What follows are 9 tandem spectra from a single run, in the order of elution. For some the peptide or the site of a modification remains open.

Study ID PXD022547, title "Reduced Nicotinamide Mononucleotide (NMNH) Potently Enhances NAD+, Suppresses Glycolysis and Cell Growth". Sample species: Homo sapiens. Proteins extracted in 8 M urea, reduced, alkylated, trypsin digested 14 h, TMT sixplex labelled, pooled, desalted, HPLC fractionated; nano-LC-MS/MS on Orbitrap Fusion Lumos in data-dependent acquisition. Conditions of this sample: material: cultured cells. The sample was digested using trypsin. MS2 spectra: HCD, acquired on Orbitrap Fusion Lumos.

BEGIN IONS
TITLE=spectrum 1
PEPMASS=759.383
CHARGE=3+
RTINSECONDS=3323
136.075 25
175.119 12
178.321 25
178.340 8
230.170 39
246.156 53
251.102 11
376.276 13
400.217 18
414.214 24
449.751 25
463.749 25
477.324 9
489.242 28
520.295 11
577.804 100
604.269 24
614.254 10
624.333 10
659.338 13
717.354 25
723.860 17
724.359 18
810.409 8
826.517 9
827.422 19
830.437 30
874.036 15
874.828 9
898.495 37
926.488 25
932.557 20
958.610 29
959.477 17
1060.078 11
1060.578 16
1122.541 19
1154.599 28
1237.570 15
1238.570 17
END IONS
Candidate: (tmt)-RAED(-h2o)GSVIDYELIDQDAR
Reliability: toss-up, 55%
Alternatives: (tmt)-RAEDGS(-h2o)VIDYELIDQDAR (long shot, 25%); (tmt)-RAE(-h2o)DGSVIDYELIDQDAR (long shot, 10%)
Source protein: Annexin A2 (ANXA2, P07355) | Location: 179-196
Peak identities, taking the likeliest candidate:
immonium Y	136.075
y1	175.119
cleaved tag	230.170
y2	246.156
b6++	414.214
b7++	463.749
y4	489.242
b8++	520.295
b9++	577.804
y5	604.269
b10++	659.338
y6	717.354
b11++	723.860
b11++ iso1	724.359
b6	827.422
y7	830.437
a7	898.495
b7	926.488
y8	959.477
y9	1122.541
b9	1154.599
y10	1237.570
y10 iso1	1238.570

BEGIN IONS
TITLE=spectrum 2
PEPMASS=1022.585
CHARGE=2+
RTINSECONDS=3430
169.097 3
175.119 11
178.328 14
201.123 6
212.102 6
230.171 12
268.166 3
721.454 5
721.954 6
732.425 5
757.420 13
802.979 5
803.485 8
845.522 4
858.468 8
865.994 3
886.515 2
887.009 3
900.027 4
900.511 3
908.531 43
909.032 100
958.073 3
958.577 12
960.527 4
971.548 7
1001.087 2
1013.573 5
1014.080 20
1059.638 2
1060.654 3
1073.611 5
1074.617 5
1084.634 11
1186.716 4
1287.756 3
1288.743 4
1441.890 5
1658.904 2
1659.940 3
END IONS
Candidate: EVPNYK(tmt)LITPAVVSER
Reliability: near certain, 99%
Molecular formula: C90[13C]4H155N22[15N]O27 | Bonds covered: 9 of 15 | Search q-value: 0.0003 | Source protein: Small ribosomal subunit protein eS25 (RPS25, P62851) | Location: 61-76
Peak identities:
internal PA	169.097
y1	175.119
a2	201.123
internal PN	212.102
cleaved tag	230.171
internal PAV	268.166
y11++	721.454
y11++ iso1	721.954
internal PNYK(tmt)	732.425
y7	757.420
y12++	802.979
y12++ iso1	803.485
y8	858.468
y14-NH3++	900.027
y14++	908.531
y15++	958.073
b6	960.527
y9	971.548
parent-H2O++	1013.573
parent-NH3++	1014.080
b7	1073.611
b7 iso1	1074.617
y10	1084.634
b8	1186.716
b9	1287.756
y11	1441.890

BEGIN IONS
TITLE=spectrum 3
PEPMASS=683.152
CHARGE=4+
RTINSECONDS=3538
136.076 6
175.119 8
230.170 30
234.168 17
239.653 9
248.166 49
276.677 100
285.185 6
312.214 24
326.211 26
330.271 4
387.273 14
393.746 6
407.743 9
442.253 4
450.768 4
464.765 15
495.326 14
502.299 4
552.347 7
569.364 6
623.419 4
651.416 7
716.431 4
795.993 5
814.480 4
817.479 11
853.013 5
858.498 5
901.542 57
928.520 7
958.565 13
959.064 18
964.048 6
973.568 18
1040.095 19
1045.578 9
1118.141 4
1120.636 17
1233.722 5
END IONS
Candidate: K(tmt)HGVYNPNK(tmt)IFGVTTLDIVR
Reliability: near certain, 99%
Molecular formula: C120[13C]8H207N31[15N]2O32 | Bonds covered: 15 of 19 | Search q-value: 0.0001 | Source protein: Malate dehydrogenase, mitochondrial (MDH2, P40926) | Location: 157-176
Peak identities:
immonium Y	136.076
y1	175.119
cleaved tag	230.170
b2-NH3++	239.653
b2++	248.166
b3++	276.677
b4++	326.211
a1	330.271
y3	387.273
b5++	407.743
b6++	464.765
b2	495.326
y4	502.299
b3	552.347
internal PNK(tmt)	569.364
a4	623.419
b4	651.416
y6	716.431
y12++	795.993
b5	814.480
y7	817.479
y13++	853.013
y14++	901.542
b6	928.520
y15++	958.565
y15++ iso1	959.064
y9	973.568
y16++	1040.095
y18++	1118.141
y10	1120.636
y11	1233.722

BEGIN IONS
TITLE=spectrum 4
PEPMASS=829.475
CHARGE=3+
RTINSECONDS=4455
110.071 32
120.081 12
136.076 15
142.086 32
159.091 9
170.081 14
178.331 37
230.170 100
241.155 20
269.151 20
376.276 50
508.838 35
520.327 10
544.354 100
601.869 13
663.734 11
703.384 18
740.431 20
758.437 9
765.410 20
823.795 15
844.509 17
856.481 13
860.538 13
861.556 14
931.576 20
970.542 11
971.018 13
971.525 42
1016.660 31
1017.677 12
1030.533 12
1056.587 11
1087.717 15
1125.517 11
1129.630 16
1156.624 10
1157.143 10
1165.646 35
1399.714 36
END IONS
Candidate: (tmt)-PVTEK(lac)DLAEDAPWK(tmt)K(tmt)
Reliability: toss-up, 40%
Peak identities:
immonium W	159.091
cleaved tag	230.170
y1	376.276
y4++	508.838
y5++	544.354
y6++	601.869
parent-NH3+++	823.795
b6	971.525
y4	1016.660
b10	1399.714

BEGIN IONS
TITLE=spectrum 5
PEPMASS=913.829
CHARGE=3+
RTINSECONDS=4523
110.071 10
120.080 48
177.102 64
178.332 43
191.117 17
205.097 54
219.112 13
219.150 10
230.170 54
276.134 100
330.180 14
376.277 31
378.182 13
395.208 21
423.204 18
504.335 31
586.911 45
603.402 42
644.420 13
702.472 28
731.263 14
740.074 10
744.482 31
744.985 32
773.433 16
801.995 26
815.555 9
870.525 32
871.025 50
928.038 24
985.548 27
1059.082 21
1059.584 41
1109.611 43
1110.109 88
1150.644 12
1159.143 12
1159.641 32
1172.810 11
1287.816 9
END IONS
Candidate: GFAFVTFDDHDTVDK(tmt)IVVQK(tmt)
Reliability: near certain, 99%
Molecular formula: C121[13C]8H197N27[15N]2O36 | Bonds covered: 17 of 19 | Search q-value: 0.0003 | Source protein: Heterogeneous nuclear ribonucleoprotein A3 (HNRNPA3, P51991) | Location: 168-187
Peak identities:
immonium H	110.071
immonium F	120.080
a2	177.102
internal FA-CO	191.117
b2	205.097
internal FA	219.112
cleaved tag	230.170
b3	276.134
y1	376.277
a4	395.208
b4	423.204
y2	504.335
y6++	586.911
y3	603.402
y7++	644.420
y4	702.472
y9++	744.482
y9++ iso1	744.985
y10++	801.995
y5	815.555
y11++	870.525
y11++ iso1	871.025
y12++	928.038
y13++	985.548
y14++	1059.082
y14++ iso1	1059.584
y15++	1109.611
y15++ iso1	1110.109
y16++	1159.143
y16++ iso1	1159.641
y6	1172.810

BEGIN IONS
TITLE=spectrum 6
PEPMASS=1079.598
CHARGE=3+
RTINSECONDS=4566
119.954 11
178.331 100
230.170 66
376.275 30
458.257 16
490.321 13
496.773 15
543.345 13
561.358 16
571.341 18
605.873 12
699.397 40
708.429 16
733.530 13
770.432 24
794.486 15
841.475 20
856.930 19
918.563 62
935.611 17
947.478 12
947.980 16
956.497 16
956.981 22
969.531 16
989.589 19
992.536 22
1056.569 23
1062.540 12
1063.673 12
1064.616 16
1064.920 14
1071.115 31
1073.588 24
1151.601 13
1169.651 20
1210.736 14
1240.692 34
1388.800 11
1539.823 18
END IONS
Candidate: (tmt)-AVTGYRDPYTEQTISLFQAMK(tmt)K(tmt) isolated at M+2
Reliability: very likely, 85%
Molecular formula: C138[13C]12H239N32[15N]3O41S | Bonds covered: 8 of 21 | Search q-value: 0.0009 | Source protein: Plectin (PLEC, Q15149) | Location: 3904-3925
Peak identities:
cleaved tag	230.170
y1	376.275
b7++	496.773
y6++	605.873
y2	733.530
y4	935.611
b15-H2O++	947.478
b15-NH3++	947.980
b15++	956.497
b7	992.536
y5	1063.673
y14++	1073.588
y6	1210.736

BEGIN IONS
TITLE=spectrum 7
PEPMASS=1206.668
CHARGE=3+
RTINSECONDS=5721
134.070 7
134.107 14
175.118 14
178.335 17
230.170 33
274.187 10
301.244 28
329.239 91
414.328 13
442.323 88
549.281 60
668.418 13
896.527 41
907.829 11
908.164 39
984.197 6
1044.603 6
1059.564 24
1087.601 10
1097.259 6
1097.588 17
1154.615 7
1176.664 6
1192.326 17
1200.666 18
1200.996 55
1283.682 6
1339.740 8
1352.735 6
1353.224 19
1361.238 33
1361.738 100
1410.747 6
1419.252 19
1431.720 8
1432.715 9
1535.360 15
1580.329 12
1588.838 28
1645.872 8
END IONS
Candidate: (tmt)-VIPELN(deam)GK(tmt)LTGMAFRVPTANVSVVDLTC(cam)R isolated at M+1
Reliability: very likely, 90%
Molecular formula: C154[13C]8H272N40[15N]2O46S2 | Bonds covered: 7 of 28 | Source protein: Glyceraldehyde-3-phosphate dehydrogenase (GAPDH, P04406) | Location: 220-248
Peak identities:
y1	175.118
cleaved tag	230.170
a1	301.244
b1	329.239
a2	414.328
b2	442.323
y4	549.281
b4	668.418
b6	896.527
parent-NH3+++	1200.666
parent-NH3+++ iso1	1200.996
y23-NH3++	1352.735
y23++	1361.238
y23++ iso1	1361.738
y13	1431.720
y13 iso1	1432.715

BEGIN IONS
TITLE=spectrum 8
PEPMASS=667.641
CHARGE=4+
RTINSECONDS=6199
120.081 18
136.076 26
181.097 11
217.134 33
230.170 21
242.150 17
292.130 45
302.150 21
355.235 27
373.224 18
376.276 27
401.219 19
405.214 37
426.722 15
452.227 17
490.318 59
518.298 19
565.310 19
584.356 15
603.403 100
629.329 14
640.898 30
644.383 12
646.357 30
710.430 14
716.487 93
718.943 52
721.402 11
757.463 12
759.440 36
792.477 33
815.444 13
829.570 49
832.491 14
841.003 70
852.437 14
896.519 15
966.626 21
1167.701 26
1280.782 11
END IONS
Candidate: YQLLQLVEPFGVISNHLILNK(tmt)
Reliability: near certain, 99%
Molecular formula: C123[13C]4H204N29[15N]O32 | Bonds covered: 16 of 20 | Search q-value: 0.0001 | Source protein: Matrin-3 (MATR3, P43243) | Location: 413-433
Peak identities:
immonium F	120.081
immonium Y	136.076
cleaved tag	230.170
internal QL	242.150
b2	292.130
internal PFG	302.150
internal QLL	355.235
y1	376.276
internal PFGV	401.219
b3	405.214
internal ISNH	452.227
y2	490.318
b4	518.298
y8++	584.356
y3	603.403
b5-NH3	629.329
y9++	640.898
b5	646.357
y11-NH3++	710.430
y4	716.487
y11++	718.943
b6	759.440
y12++	792.477
y5	829.570
y13-NH3++	832.491
y13++	841.003
y14-H2O++	896.519
y6	966.626
y8	1167.701
y9	1280.782

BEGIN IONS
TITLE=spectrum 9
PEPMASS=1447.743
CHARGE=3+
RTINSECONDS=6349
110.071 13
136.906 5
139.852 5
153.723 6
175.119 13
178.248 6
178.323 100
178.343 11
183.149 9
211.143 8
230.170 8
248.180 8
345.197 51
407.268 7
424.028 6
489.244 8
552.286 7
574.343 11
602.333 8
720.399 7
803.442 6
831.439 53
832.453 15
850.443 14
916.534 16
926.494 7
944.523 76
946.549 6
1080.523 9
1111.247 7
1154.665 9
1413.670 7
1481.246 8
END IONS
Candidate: (tmt)-N(deam)GSITQIPILTMPNDDITHPIPDLTGYITEGQIYVDR
Reliability: very likely, 90%
Molecular formula: C190[13C]4H307N46[15N]O63S | Bonds covered: 9 of 36 | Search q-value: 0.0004 | Source protein: V-type proton ATPase subunit B, brain isoform (ATP6V1B2, P21281) | Location: 345-381
Peak identities:
immonium H	110.071
y1	175.119
internal IP-CO	183.149
internal IP	211.143
cleaved tag	230.170
b1	345.197
b3	489.244
a4	574.343
b4	602.333
a6	803.442
b6	831.439
y7	850.443
a7	916.534
b7	944.523
y9	1080.523
b9	1154.665